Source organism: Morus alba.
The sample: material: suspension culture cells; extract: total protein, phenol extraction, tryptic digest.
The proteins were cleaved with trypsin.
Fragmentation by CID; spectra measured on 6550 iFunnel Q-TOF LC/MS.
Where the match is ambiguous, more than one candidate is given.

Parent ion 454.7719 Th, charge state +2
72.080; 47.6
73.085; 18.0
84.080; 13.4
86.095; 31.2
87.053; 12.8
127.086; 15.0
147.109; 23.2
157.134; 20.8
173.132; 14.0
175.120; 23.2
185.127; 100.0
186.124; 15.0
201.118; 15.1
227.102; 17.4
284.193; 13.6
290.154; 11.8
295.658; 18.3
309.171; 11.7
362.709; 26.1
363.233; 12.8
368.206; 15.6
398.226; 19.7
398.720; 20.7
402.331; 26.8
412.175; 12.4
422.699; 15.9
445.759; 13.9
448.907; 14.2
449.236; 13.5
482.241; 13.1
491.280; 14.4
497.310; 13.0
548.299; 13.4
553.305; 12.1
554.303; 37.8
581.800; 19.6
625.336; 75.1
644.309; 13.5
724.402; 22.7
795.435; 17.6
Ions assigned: 72.080 V immonium, 86.095 L/I immonium, 157.134 a2, 175.120 y1, 185.127 b2, 284.193 b3, 362.709 y6^2, 398.226 y7^2, 445.759 precursor-H2O^2, 554.303 y4, 625.336 y5, 724.402 y6, 795.435 y7
Best candidate: LAVAHLER [near certain, 98%]
Error: +5.8 ppm | Intensity explained: 52% | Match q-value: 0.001 | Protein match: T-complex protein 1 subunit epsilon (L484_027635, W9RKH7) | Residues: 190-197 | Termini: one end was not made by the enzyme